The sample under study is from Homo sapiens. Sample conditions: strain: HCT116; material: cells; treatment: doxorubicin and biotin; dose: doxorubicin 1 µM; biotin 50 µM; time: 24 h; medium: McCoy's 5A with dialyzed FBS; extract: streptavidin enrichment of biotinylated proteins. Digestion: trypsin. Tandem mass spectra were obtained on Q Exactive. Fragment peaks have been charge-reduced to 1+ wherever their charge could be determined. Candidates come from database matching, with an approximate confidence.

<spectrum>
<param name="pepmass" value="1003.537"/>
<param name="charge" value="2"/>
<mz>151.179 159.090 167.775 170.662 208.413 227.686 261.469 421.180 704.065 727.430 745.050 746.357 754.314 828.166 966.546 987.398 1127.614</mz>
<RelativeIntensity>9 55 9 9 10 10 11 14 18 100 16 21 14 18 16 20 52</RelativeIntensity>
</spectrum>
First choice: SFWMTLLTDALPLLEQK
Confidence in the match: 60%
Precursor neutral mass: 2005.059 Da
Ions assigned: 727.430 -> y6, 159.090 -> Imm-W, 1127.614 -> y10, 421.180 -> b3